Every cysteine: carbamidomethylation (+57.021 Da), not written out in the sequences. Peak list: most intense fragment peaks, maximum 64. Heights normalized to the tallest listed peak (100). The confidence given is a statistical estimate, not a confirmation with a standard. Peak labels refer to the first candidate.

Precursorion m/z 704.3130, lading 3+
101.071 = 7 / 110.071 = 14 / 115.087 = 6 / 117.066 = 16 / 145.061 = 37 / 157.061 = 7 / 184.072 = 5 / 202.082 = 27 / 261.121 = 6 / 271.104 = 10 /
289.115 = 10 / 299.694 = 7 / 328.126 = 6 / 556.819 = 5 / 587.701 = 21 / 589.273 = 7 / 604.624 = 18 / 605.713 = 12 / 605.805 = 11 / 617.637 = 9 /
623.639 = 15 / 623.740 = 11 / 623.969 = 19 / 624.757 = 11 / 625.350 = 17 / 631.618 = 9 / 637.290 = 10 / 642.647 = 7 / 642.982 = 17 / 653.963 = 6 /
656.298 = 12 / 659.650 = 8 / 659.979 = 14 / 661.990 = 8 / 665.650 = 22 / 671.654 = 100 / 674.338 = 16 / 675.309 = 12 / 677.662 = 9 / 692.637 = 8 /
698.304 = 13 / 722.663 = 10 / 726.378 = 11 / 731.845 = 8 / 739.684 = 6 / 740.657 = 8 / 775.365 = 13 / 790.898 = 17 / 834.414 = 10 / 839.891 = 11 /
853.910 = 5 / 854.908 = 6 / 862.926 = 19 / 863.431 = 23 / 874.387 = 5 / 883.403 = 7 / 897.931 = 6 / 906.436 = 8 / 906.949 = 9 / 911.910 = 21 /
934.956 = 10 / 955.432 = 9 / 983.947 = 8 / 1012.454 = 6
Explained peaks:
p-98^3+: 671.654
b2: 145.061
b3: 202.082
y16-98^2+ isotope: 863.431
y16^2+: 911.910
y16-98^2+: 862.926
y14-98^2+: 790.898
y11-98^2+: 625.350
y11^2+: 674.338
a2: 117.066
H immonium: 110.071
p-18^3+: 698.304
y13^2+: 775.365
y18^3+: 656.298
y19^3+: 675.309
y10^2+: 605.805
y14^2+: 839.891
y13-98^2+: 726.378
y18-98^2+: 934.956
y17^3+: 637.290
b4: 289.115
b4-18: 271.104
y17^2+: 955.432
y18^2+: 983.947
y17-98^2+: 906.436
y12^2+: 731.845
y15^2+: 883.403
y5^2+: 299.694
y19^2+: 1012.454
b5-18: 328.126
a4: 261.121
y10-98^2+: 556.819
y15-18^2+: 874.387
b3-18: 184.072
Interpretation: SGGSGSESDHTTRSS(+79.97)LRGPR
Posterior probability: 35%
Also possible: SGGSGSESDHT(+79.97)TRSSLRGPR 25%; SGGSGSESDHTTRS(+79.97)SLRGPR 20%; SGGSGSESDHTT(+79.97)RSSLRGPR 20%
From protein: Segment polarity protein dishevelled homolog DVL-3 (DVL3, Q92997)
Protein positions: 598-617
Protein's organism: Homo sapiens
Observed mass: 2109.917 Da

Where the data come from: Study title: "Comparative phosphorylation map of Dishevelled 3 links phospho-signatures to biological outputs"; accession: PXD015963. In terms of species, the sample is from Homo sapiens. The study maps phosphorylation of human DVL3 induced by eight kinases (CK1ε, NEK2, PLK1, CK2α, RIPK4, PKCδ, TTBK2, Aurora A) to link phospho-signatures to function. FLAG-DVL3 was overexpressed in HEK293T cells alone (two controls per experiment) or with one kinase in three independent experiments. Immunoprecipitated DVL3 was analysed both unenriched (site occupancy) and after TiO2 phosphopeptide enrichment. The sample: strain: HEK293T; material: cells, anti-FLAG immunoprecipitate (DVL3 gel band); genotype: FLAG-DVL3 overexpression; treatment: PLK1 co-expression; extract: TiO2 phosphopeptide enrichment. The proteins underwent trypsin digestion. Instrument: LTQ Orbitrap Elite, HCD.